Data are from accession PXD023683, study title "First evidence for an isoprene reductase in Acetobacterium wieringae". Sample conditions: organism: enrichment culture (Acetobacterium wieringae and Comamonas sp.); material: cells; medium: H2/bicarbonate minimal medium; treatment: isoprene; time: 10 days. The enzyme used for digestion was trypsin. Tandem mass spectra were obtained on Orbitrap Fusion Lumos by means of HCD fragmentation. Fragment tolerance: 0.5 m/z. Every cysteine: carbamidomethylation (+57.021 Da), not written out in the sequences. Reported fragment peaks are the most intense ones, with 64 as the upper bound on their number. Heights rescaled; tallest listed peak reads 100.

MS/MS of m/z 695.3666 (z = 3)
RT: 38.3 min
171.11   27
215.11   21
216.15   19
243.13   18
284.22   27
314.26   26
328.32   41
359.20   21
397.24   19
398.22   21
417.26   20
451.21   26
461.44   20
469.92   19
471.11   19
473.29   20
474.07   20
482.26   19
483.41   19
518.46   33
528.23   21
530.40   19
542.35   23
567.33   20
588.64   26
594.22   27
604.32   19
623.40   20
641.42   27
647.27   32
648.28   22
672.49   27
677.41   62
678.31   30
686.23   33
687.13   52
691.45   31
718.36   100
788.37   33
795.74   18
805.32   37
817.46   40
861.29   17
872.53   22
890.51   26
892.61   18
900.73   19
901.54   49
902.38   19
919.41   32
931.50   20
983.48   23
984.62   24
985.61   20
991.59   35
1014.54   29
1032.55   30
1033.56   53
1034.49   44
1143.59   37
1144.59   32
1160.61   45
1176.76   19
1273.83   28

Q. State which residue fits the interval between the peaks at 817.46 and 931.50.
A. Difference 114.04, in line with asparagine (N) (residue mass 114.04).

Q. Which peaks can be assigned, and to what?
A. 718.36 [y(7)], 1160.61 [y(12)], 817.46 [y(8)], 647.27 [y(6)], 1032.55 [y(10)], 1014.54 [y(10)-H2O or y(20) 2+], 1273.83 [y(13)], 284.22 [b(3)], 171.11 [b(2)], 931.50 [y(9)], 482.26 [b(5)]

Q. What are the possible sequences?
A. GILPTDTLLGATNVAENAGEK (0.99)

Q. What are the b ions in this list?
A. b2, b3 and b5.

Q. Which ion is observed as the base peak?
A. m/z 718.36 is assigned as y(7), that is, the last 7 residues (AENAGEK), charge 1+.

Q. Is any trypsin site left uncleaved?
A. No missed sites.

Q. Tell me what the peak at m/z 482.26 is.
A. The m/z 482.26 peak is b(5), meaning the first 5 residues (GILPT), charge 1+.